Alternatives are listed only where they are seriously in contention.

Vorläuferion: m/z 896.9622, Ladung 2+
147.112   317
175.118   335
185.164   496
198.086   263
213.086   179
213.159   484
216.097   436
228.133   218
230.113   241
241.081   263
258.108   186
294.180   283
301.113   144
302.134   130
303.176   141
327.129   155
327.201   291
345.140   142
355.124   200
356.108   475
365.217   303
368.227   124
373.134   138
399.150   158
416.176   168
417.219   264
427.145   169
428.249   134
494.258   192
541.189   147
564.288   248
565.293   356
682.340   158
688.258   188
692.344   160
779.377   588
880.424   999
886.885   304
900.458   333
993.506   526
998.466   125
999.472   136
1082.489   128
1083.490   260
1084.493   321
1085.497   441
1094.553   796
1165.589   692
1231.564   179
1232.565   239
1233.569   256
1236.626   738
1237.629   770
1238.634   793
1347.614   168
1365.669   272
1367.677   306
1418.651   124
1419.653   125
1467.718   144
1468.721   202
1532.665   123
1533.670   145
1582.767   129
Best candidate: VLNTEAATLTSQFNQR (confident, 99%)
Chemical formula: C76H125N23O27; Theoretical neutral mass: 1791.9115 Da; Mass error: -0.9 ppm; Backbone bonds with an ion: 14 of 15; From protein: Dipeptidyl carboxypeptidase (dcp, P24171); Residues: 160-175; Observed mass: 1791.910 Da
What each peak is: 880.424 y7, 1094.553 y9, 1238.634 y11 M+2, 1237.629 y11 M+1, 1236.626 y11, 1165.589 y10, 779.377 y6, 993.506 y8, 185.164 a2, 213.159 b2, 175.118 y1, 327.201 b3, 1365.669 y12, 417.219 y3, 564.288 y4, 416.176 internal-NTEA, 692.344 y5, 682.340 b7-NH3, 327.129 internal-NTE-H2O, 345.140 internal-NTE, 303.176 y2, 428.249 b4, 302.134 internal-TEA

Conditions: Species: Escherichia coli. Experimental condition: material: cells; medium: M9 minimal medium with glucose; extract: TCA-acetone protein extract, FASP tryptic digest; treatment: 13C-glucose labelling; dose: 5% 13C atom abundance. Proteins were subjected to digestion with trypsin. Data were collected with HCD fragmentation on Orbitrap Fusion.